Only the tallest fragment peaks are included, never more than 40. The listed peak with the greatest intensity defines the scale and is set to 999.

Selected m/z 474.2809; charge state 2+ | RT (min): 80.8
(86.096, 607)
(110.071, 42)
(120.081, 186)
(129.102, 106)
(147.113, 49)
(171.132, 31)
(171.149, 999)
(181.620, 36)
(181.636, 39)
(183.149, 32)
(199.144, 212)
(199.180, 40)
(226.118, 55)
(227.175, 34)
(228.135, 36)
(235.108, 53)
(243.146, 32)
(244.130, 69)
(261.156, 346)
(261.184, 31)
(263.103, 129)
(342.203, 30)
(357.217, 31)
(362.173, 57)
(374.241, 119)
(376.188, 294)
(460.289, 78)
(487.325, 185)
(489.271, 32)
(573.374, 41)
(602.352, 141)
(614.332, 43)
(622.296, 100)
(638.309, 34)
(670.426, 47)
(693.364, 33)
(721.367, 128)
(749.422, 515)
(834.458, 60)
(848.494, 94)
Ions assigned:
| m/z | ion |
|---|---|
| 147.113 | y_1 +K |
| 261.156 | y_2 +N |
| 374.241 | y_3 +L |
| 487.325 | y_4 +L |
| 602.352 | y_5 +D |
| 749.422 | y_6 +F |
| 848.494 | y_7 +V |
| 199.144 | b_2 +VV |
| 129.102 | y_1-H2O |
| 243.146 | y_2-H2O |
| 244.130 | y_2-NH3 |
| 357.217 | y_3-NH3 |
| 171.149 | a_2 |
| 199.180 | int(LL-CO) |
| 227.175 | int(LL) |
| 228.135 | int(LN) |
| 235.108 | int(FD-CO) |
| 263.103 | int(FD) |
| 342.203 | int(DLL) |
| 362.173 | int(VFD) |
| 376.188 | int(FDL) |
| 489.271 | int(FDLL) |
| 86.096 | immonium L/I |
| 120.081 | immonium F |
Call: VVFDLLNK
How sure: very strong
Modifications: none; Monoisotopic mass: 946.5488 Da; Mass error: -1.6 ppm; Backbone bonds with an ion: 7 of 7; Precursor neutral mass: 946.547 Da

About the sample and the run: Material from Arabidopsis thaliana was analysed. Conditions of this sample: genotype: DCS3 overexpression (HA tag); treatment: immunoprecipitation bait DCS3 (HA tag). Proteins were digested with trypsin. How were the spectra acquired? On Orbitrap Fusion, using HCD.